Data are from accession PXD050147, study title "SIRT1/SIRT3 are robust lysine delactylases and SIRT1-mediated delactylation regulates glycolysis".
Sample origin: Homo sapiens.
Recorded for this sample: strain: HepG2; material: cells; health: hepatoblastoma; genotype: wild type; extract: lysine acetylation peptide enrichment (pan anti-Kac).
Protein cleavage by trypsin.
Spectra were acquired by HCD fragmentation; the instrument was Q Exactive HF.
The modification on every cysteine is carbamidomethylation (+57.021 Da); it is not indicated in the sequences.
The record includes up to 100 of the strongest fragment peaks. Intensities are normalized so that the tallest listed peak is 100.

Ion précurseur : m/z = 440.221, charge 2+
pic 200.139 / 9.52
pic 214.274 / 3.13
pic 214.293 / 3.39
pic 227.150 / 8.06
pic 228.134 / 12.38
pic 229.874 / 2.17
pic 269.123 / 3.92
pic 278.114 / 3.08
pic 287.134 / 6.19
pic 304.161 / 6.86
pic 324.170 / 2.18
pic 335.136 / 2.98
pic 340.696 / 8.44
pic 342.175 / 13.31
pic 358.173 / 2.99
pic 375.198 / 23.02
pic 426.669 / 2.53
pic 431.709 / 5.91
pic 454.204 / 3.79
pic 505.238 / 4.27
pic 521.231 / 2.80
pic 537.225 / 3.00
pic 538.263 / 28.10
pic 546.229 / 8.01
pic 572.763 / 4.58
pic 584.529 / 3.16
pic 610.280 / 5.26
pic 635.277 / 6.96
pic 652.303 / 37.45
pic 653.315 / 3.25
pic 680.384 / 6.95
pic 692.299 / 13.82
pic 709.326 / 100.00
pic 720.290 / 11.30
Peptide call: K[Acetyl]GNYAER
Posterior probability: 0.98
Formula: C37H58N12O13
Matched intensity: 78%
Observed mass: 878.427 Da
Peaks accounted for: 709.326: y6 | 652.303: y5 | 538.263: y4 | 375.198: y3 | 692.299: y6-NH3 | 342.175: b3 | 228.134: b2 | 200.139: a2 | 635.277: y5-NH3 | 304.161: y2 | 287.134: y2-NH3 | 431.709: parent-NH3^2 | 505.238: b4 | 278.114: internal-NY | 358.173: y3-NH3 | 335.136: internal-GNY | 521.231: y4-NH3 | 324.170: b3-H2O